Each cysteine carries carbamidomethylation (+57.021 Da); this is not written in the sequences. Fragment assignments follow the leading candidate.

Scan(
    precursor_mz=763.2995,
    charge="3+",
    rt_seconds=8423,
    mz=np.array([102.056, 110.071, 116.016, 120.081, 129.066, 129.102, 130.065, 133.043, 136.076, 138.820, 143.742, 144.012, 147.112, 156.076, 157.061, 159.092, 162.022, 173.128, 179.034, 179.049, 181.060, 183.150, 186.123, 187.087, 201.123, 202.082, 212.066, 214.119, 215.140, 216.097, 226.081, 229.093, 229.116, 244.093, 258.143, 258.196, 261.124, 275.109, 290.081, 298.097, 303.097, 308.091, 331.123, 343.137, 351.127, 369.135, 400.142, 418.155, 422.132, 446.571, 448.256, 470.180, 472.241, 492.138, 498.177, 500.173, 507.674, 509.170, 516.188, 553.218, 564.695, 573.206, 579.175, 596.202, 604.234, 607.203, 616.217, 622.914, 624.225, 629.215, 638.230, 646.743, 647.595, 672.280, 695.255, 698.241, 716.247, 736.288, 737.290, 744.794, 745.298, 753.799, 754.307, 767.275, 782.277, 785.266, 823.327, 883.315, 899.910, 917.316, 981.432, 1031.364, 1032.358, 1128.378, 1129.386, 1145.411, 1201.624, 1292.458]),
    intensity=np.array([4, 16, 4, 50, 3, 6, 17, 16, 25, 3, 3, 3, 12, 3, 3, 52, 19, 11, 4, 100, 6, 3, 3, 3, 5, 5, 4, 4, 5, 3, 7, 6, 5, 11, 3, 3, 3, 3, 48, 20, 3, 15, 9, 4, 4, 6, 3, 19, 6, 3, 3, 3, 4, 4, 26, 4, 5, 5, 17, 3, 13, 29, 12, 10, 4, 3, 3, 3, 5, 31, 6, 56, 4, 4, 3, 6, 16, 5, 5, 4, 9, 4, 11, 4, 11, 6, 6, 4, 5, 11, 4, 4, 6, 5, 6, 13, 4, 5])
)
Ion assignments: 179.049 y1 | 308.091 y2 | 422.132 y3 | 509.170 y4 | 596.202 y5 | 782.277 y6 | 883.315 y7 | 298.097 b2 | 369.135 b3 | 498.177 b4 | 629.215 b5 | 716.247 b6 | 917.316 b8 | 1031.364 b9 | 516.188 b9 2+ | 1145.411 b10 | 573.206 b10 2+ | 1292.458 b11 | 646.743 b11 2+ | 753.799 b13 2+ | 290.081 y2-H2O | 492.138 y4-NH3 | 579.175 y5-NH3 | 351.127 b3-H2O | 698.241 b6-H2O | 785.266 b7-H2O | 507.674 b9-NH3 2+ | 1128.378 b10-NH3 | 564.695 b10-NH3 2+ | 638.230 b11-NH3 2+ | 744.794 b13-H2O 2+ | 745.298 b13-NH3 2+ | 470.180 a4 | 202.082 SN internal | 215.140 LT internal | 216.097 NE-CO internal | 226.081 NE-H2O internal | 229.093 NN internal | 244.093 NE internal | 331.123 SNE internal | 343.137 NNN internal | 418.155 SSNE internal | 102.056 E immonium | 110.071 H immonium | 120.081 F immonium | 133.043 C(cam) immonium | 159.092 W immonium | 1129.386 b10-NH3 13C
Putative IDs:
* HCAEMSSNNNFLTWSSNEC (very strong, 99%)
Modified residues: only the fixed ones | Molecular formula: C92H134N28O35S3 | Error: +1.7 ppm | Backbone bonds with an ion: 16 of 18 | Organism: Homo sapiens | Order not fixed by the main ion series: H1-C2, S7-N8

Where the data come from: Species: Homo sapiens. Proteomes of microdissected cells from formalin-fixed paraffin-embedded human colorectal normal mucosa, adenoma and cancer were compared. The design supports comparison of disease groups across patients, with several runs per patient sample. Sample details: material: colorectal tissue, microdissected cells (FFPE); clinical group: normal mucosa. For these spectra the fragmentation method was HCD.